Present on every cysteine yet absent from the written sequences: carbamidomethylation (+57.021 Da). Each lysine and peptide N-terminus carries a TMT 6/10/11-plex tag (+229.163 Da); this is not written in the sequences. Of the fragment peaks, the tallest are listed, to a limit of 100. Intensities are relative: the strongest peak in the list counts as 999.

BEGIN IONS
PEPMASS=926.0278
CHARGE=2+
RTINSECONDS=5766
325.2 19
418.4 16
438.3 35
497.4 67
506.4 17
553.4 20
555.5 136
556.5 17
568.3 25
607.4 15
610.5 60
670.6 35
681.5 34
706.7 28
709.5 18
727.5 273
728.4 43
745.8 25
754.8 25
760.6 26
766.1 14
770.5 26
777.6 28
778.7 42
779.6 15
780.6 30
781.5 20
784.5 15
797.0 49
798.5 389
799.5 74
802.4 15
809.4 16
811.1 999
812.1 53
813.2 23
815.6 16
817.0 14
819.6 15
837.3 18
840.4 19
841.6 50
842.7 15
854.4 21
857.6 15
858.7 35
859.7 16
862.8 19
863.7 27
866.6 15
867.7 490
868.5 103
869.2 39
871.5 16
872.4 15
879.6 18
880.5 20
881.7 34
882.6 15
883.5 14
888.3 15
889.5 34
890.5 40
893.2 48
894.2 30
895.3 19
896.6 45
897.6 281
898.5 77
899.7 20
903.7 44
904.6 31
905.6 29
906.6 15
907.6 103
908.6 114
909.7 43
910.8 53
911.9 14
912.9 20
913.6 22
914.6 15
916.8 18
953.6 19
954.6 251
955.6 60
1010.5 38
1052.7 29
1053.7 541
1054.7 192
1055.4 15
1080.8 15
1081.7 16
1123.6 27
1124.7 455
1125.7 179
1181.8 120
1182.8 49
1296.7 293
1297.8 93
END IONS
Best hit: YITYAIVAGDPNILV
Estimated probability: 0.99
PTMs: only the fixed ones | Precursor mass error: +1.0 ppm | Protein's organism: Synechococcus sp. | Specificity: one end was not made by the enzyme
Assigned peaks:
* 555.5 = y5+
* 727.5 = y7+
* 798.5 = y8+
* 897.6 = y9+
* 770.5 = b4+
* 841.6 = b5+
* 954.6 = b6+
* 1053.7 = b7+
* 1124.7 = b8+
* 1181.8 = b9+
* 1296.7 = b10+
* 780.6 = y8-H2O+
* 556.5 = y5+ 13C
* 728.4 = y7+ 13C
* 799.5 = y8+ 13C
* 842.7 = b5+ 13C
* 898.5 = y9+ 13C
* 955.6 = b6+ 13C
* 1054.7 = b7+ 13C
* 1125.7 = b8+ 13C
* 1182.8 = b9+ 13C
* 1297.8 = b10+ 13C

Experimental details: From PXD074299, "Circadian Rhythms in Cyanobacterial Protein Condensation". Sample species: Synechococcus elongatus PCC 7942 = FACHB-805. Conditions of this sample: strain: PCC 7942; time: dawn; extract: soluble supernatant fraction. Proteolytic enzyme: trypsin. Fragmentation: CID; instrument: Orbitrap Fusion Lumos. Low-resolution MS/MS; allow 0.5 m/z on fragment masses.